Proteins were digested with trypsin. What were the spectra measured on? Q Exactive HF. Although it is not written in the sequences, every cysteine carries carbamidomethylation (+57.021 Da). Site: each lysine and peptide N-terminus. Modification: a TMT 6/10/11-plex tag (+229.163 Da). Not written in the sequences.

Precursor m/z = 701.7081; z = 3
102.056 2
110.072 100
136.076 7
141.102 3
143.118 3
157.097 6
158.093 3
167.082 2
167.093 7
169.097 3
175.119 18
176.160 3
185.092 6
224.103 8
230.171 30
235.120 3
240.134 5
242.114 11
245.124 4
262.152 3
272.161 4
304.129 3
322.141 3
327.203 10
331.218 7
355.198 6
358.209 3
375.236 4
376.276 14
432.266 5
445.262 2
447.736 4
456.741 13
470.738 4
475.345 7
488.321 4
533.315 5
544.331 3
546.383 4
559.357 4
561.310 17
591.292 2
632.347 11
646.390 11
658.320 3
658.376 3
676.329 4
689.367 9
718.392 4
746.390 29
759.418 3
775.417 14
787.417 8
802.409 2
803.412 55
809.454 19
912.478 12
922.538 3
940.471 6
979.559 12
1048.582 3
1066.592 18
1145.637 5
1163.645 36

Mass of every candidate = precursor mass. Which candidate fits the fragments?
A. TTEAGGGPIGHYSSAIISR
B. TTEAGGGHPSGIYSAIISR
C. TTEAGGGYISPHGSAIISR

B, i.e. TTEAGGGHPSGIYSAIISR. b and y ion matches: 13 for A, 21 for B and 13 for C.

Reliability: 0.99
Ion assignments: 175.119 y1 | 262.152 y2 | 375.236 y3 | 488.321 y4 | 559.357 y5 | 646.390 y6 | 809.454 y7 | 922.538 y8 | 979.559 y9 | 1066.592 y10 | 1163.645 y11 | 331.218 b1 | 432.266 b2 | 561.310 b3 | 632.347 b4 | 689.367 b5 | 746.390 b6 | 803.412 b7 | 940.471 b8 | 470.738 b8(2+) | 591.292 b11(2+) | 158.093 y1-NH3 | 245.124 y2-NH3 | 358.209 y3-NH3 | 1048.582 y10-H2O | 1145.637 y11-H2O | 912.478 b17-H2O(2+) | 533.315 a3 | 718.392 a6 | 775.417 a7 | 157.097 int. PS-CO | 167.082 int. PS-H2O | 185.092 int. PS | 224.103 int. PSG-H2O | 235.120 int. HP | 242.114 int. PSG | 272.161 int. SAI | 304.129 int. YSA-H2O | 322.141 int. YSA | 355.198 int. PSGI | 102.056 imm(E) | 110.072 imm(H) | 136.076 imm(Y) | 230.171 cleaved tag